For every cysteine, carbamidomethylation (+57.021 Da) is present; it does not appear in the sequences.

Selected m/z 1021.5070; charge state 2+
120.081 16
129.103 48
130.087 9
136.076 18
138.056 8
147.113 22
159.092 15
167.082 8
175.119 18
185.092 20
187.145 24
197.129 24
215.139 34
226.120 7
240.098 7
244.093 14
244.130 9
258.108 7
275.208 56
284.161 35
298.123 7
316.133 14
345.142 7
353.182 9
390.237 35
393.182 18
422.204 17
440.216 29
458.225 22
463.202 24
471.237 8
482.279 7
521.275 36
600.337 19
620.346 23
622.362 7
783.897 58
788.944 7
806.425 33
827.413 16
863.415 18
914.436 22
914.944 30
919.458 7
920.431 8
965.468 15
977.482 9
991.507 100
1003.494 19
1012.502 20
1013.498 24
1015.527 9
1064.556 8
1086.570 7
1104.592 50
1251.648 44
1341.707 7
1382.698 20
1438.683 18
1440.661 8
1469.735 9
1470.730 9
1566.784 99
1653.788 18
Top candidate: LTSSSPSMFIGQWVMDKK
Est. probability: 0.99
Mods: none; Chemical formula: C91H144N22O27S2; Share of listed intensity explained: 73%; Cleavages seen: 14 of 17; Residues whose order the peaks leave open: L1-T2, G11-Q12
Fragment assignments: 120.081 is immonium F; 129.103 is y(1)-H2O; 130.087 is y(1)-NH3; 147.113 is y(1); 159.092 is immonium W; 167.082 is internal-SP-H2O; 185.092 is internal-SP; 187.145 is a(2); 197.129 is b(2)-H2O; 215.139 is b(2); 244.130 is internal-DK; 275.208 is y(2); 284.161 is b(3)-H2O; 298.123 is internal-PSM-H2O; 316.133 is internal-PSM; 390.237 is y(3); 458.225 is b(5)-H2O; 463.202 is internal-PSMF; 471.237 is internal-GQWV; 521.275 is y(4); 620.346 is y(5); 783.897 is y(13)++; 806.425 is y(6); 827.413 is y(14)++; 914.436 is y(16)++; 914.944 is y(16)++ isotope; 991.507 is y(8); 1012.502 is precursor-H2O++; 1086.570 is y(9)-H2O; 1104.592 is y(9); 1251.648 is y(10); 1382.698 is y(11); 1469.735 is y(12); 1470.730 is y(12) isotope; 1566.784 is y(13)

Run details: Sample: Homo sapiens. Enzyme: trypsin. Fragmented by HCD.